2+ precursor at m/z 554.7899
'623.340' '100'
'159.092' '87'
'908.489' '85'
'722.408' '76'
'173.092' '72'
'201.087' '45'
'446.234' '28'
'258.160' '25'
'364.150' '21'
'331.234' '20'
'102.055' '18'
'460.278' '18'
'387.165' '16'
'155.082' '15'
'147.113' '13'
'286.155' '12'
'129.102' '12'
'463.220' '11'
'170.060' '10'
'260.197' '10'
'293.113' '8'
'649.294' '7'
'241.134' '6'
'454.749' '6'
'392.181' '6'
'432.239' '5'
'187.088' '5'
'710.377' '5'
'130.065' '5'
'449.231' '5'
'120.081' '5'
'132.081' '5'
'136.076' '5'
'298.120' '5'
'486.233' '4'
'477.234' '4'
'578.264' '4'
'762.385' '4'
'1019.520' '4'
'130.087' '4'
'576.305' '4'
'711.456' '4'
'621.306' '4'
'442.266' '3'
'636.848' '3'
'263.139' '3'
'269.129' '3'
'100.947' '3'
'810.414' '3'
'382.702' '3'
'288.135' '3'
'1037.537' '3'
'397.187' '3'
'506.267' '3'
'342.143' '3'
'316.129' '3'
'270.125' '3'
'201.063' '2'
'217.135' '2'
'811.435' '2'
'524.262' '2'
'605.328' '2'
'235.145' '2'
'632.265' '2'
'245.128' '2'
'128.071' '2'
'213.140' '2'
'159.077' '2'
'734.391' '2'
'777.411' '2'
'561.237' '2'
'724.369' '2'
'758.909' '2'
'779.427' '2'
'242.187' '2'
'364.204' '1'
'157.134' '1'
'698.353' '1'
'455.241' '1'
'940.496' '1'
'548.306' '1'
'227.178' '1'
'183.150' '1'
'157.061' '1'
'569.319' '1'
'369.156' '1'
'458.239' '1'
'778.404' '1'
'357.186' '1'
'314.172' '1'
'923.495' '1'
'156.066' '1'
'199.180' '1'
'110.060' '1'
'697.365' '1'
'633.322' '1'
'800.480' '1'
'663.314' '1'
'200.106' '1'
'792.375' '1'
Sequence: AEWVYEALK (prob. 99%)
Chemical formula: C53H77N11O15
Theoretical neutral mass: 1107.5601 Da
Mass error: +4.7 ppm
Share of listed intensity explained: 82%
Organism: Cellulophaga lytica
Measured neutral mass: 1107.565 Da
Residues whose order the peaks leave open: none
Peak annotations:
147.113 → y1+
260.197 → y2+
331.234 → y3+
460.278 → y4+
623.340 → y5+
722.408 → y6+
908.489 → y7+
454.749 → y7++
1037.537 → y8+
201.087 → b2+
387.165 → b3+
486.233 → b4+
649.294 → b5+
129.102 → y1-H2O+
130.087 → y1-NH3+
242.187 → y2-H2O+
442.266 → y4-H2O+
605.328 → y5-H2O+
446.234 → y7-NH3++
1019.520 → y8-H2O+
369.156 → b3-H2O+
173.092 → a2+
458.239 → a4+
621.306 → a5+
235.145 → int. VY-CO
258.160 → int. WV-CO
263.139 → int. VY
286.155 → int. WV
288.135 → int. EW-CO
293.113 → int. YE
298.120 → int. EW-H2O
314.172 → int. EAL
316.129 → int. EW
364.150 → int. YEA
392.181 → int. VYE
463.220 → int. VYEA
477.234 → int. YEAL
578.264 → int. EWVY
102.055 → imm E
136.076 → imm Y
159.092 → imm W

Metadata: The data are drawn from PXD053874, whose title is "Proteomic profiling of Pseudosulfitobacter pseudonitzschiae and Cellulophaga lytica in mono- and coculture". Species listed for the study: Cellulophaga lytica and Pseudosulfitobacter pseudonitzschiae. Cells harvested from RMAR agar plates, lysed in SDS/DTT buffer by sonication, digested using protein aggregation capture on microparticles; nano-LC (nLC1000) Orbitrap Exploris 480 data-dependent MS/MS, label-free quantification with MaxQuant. Digestion of the proteins employed trypsin. Run on Orbitrap Exploris 480, fragmented with HCD.